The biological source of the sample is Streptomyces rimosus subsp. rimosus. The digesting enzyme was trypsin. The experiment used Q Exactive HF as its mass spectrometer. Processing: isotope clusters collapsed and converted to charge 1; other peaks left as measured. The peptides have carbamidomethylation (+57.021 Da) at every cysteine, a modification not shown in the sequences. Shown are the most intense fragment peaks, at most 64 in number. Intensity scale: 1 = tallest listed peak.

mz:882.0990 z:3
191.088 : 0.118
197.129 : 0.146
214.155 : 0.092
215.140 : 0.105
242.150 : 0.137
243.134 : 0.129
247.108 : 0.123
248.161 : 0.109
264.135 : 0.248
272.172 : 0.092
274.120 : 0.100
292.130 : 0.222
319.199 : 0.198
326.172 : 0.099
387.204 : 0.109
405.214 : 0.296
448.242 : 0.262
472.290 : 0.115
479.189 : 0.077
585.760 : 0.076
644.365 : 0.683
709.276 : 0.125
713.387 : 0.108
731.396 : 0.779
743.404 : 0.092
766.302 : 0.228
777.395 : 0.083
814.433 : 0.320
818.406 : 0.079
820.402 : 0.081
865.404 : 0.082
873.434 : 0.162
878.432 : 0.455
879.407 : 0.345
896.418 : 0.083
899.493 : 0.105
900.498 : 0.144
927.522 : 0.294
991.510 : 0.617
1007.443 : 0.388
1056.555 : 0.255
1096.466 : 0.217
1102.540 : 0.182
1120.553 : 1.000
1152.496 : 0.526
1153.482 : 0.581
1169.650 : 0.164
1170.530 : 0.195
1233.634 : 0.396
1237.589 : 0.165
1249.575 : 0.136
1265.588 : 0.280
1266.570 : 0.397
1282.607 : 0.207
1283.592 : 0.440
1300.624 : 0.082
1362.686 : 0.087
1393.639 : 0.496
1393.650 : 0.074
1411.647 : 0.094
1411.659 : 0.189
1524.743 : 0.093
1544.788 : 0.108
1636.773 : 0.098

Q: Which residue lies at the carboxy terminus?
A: Lysine, written K.

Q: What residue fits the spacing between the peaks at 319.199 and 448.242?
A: The spacing comes out at 129.043. That corresponds to glutamate (E), residue mass 129.043.

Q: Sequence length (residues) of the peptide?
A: Peptide length = 23 residues.

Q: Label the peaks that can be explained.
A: internal-PV at 197.129, internal-LQ-CO at 214.155, internal-IE-CO at 215.140, internal-LQ at 242.150, internal-IE at 243.134, y2 at 248.161, a2 at 264.135, b2-H2O at 274.120, b2 at 292.130, y3 at 319.199, internal-PVE at 326.172, b3-H2O at 387.204, b3 at 405.214, y4 at 448.242, internal-PEHD at 479.189, b10++ at 585.760, y6 at 644.365, internal-PEHDTE at 709.276, y7-H2O at 713.387, y7 at 731.396, y8-CH4SO at 814.433, y8 at 878.432, y9-CH4SO at 927.522, y9 at 991.510, y10-CH4SO at 1056.555, b9-NH3 at 1096.466, y10-H2O at 1102.540, y10 at 1120.553, b10-H2O at 1152.496, b10-NH3 at 1153.482, y11-CH4SO at 1169.650, y11 at 1233.634, b22++ at 1249.575, b11-H2O at 1265.588, b11-NH3 at 1266.570, b11 at 1283.592, b12-H2O at 1393.639, b12 at 1411.647, b13 at 1524.743, b14-NH3 at 1636.773

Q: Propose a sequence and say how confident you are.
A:
1) QYLPEHDTEGLQIEIM(+15.99)SPVEATK | 0.99

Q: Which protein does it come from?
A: Isocitrate dehydrogenase [NADP] (icd2, A0ABY3ZAJ5), residues 502 to 524.